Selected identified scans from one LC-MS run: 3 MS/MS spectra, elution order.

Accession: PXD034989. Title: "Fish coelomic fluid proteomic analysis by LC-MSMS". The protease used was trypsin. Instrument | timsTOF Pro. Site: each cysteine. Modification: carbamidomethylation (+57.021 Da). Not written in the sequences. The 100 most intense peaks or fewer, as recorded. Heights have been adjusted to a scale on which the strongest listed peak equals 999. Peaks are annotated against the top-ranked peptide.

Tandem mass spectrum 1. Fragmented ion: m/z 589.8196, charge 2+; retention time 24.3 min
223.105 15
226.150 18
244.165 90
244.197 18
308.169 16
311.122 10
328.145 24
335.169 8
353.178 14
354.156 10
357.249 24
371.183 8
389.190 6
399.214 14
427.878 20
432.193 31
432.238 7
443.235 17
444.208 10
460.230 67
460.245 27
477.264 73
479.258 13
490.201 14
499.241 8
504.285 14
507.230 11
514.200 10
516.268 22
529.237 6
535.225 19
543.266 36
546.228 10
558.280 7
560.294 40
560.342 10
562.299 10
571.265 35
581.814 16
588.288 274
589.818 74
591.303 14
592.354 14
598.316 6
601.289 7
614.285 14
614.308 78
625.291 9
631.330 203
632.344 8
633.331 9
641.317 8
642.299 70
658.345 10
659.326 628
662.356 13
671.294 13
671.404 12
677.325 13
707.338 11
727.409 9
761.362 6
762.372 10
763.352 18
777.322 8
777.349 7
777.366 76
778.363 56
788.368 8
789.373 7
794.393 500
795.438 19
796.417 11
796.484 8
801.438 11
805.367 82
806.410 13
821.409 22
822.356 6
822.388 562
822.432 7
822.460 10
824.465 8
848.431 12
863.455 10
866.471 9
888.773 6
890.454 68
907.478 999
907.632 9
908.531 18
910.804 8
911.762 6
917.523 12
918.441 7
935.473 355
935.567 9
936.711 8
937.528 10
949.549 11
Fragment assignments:
mz,ion
244.165,y2 +PK
357.249,y3 +I
460.230,b4
659.326,b6 +QA
822.388,b7 +Y
935.473,b8 +I
371.183,b3-18
571.265,b5-17
641.317,b6-18
642.299,b6-17
805.367,b7-17
918.441,b8-17
432.238,a4
631.330,a6
794.393,a7
907.478,a8
589.818,prec^2+
432.193,internal MTAQ
Match: RMTAQAYIPK [fairly high]
PTMs: none; Bonds covered: 4 of 9

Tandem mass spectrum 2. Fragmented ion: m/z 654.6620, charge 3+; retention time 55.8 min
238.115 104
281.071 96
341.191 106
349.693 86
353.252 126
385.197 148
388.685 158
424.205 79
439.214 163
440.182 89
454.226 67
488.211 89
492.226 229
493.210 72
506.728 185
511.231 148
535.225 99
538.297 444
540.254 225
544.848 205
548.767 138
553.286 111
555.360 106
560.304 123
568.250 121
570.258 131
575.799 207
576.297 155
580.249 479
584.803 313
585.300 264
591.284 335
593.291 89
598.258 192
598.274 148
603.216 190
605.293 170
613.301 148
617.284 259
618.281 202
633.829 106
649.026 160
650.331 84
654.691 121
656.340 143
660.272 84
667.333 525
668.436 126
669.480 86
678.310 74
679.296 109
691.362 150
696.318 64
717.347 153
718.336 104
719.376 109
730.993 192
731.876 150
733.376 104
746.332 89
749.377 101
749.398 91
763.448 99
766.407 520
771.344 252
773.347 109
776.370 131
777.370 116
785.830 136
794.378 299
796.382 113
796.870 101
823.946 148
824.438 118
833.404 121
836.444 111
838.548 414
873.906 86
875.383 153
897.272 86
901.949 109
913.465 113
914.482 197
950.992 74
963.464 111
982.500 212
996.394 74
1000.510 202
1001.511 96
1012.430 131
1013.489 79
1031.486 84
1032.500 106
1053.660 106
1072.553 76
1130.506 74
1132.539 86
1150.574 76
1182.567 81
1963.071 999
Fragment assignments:
mz,ion
538.297,y4
667.333,y5 +E
766.407,y6 +V
1000.510,y8 +SF
584.803,y10^2+ +PA
511.231,b5
598.258,b6 +S
794.378,b8 +PV
749.377,y6-17
982.500,y8-18
575.799,y10-18^2+
493.210,b5-18
580.249,b6-18
776.370,b8-18
388.685,b8-18^2+
1031.486,b11-18
570.258,a6
576.297,y10-18^2+ iso1
585.300,y10^2+ iso1
777.370,b8-18 iso1
1001.511,y8 iso1
Match: ASHQSSPVPASFVEYTVR [fairly high]
PTMs: none; Bonds covered: 7 of 17
Apparently also in the isolation window: ERTTEEQHLGILGPIIR [z=3] - y5 555.360, b5 617.284, b6 746.332, y8 838.548

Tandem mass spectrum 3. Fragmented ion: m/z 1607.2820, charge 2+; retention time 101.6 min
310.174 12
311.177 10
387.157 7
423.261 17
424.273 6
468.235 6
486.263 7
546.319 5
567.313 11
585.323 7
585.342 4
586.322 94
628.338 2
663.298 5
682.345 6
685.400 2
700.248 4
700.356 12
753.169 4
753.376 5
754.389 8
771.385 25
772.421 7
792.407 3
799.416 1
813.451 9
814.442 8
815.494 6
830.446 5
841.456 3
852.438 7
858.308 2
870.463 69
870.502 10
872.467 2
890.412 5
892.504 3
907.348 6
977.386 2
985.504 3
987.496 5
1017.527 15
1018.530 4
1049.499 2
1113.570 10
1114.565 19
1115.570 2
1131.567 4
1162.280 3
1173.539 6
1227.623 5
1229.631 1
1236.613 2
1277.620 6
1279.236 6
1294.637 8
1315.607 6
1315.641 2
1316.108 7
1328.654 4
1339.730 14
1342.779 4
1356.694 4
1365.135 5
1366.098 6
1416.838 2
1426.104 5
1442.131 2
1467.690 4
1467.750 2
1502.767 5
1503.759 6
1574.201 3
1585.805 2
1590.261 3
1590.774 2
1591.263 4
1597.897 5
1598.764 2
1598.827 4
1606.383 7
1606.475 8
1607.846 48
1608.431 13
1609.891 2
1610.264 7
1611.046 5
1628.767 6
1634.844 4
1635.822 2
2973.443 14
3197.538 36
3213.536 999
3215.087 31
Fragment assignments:
mz,ion
310.174,y2 +YK
423.261,y3 +I
586.322,y4 +Y
685.400,y5 +V
813.451,y6 +Q
985.504,y8 +GD
1113.570,y9 +Q
1339.730,y11 +II
1502.767,y12 +Y
486.263,b5
585.323,b6 +V
700.356,b7 +D
771.385,b8 +A
870.463,b9 +V
1017.527,b10 +F
1131.567,b11 +N
1294.637,b12 +Y
567.313,b6-18
682.345,b7-18
753.376,b8-18
852.438,b9-18
1114.565,b11-17
1277.620,b12-17
1598.764,prec-17^2+
3213.536,prec
1018.530,b10 iso1
1115.570,b11-17 iso1
1503.759,y12 iso1
Match: EISGVVDAVFNYGDNMYIIQGDQVYIYK [fairly high]
PTMs: none; Bonds covered: 17 of 27